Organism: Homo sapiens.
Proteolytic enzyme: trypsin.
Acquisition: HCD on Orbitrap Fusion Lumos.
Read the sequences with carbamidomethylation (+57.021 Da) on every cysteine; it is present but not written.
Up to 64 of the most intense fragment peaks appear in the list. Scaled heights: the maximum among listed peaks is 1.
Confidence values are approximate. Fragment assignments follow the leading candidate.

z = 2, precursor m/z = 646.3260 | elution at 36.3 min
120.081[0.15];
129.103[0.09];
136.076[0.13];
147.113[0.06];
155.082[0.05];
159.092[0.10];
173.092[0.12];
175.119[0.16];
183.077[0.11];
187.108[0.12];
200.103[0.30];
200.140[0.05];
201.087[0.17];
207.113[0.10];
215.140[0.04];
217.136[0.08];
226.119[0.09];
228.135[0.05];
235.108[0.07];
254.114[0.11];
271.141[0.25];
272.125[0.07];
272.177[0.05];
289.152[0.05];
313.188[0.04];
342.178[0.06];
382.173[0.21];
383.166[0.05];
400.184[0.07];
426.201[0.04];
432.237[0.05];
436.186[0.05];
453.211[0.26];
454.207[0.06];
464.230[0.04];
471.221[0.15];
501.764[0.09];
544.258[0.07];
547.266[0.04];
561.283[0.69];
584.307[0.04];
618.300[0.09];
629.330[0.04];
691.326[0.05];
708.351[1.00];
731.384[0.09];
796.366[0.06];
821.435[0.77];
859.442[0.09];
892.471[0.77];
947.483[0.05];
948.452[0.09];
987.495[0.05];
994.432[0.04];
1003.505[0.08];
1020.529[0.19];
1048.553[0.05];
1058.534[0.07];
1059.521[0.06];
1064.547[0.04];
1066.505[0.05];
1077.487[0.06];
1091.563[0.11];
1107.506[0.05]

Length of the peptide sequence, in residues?
Residue count: 12.

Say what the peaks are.
175.119,y1 +R
464.230,y4 +SMA
561.283,y5 +P
708.351,y6 +F
821.435,y7 +I
892.471,y8 +A
1020.529,y9 +Q
1091.563,y10 +A
201.087,b2 +EA
272.125,b3 +A
400.184,b4 +Q
471.221,b5 +A
584.307,b6 +I
544.258,y5-NH3
691.326,y6-NH3
1003.505,y9-NH3
501.764,y9-H2O++
183.077,b2-H2O
254.114,b3-H2O
382.173,b4-H2O
453.211,b5-H2O
173.092,a2
200.103,internal AQ
271.141,internal AAQ
313.188,internal QAI
342.178,internal AAQA
120.081,immonium F

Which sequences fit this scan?
EAAQAIFPSMAR - 0.99

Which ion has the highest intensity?
Identity of m/z 708.351: y6 - the last 6 residues (FPSMAR), charge 1+.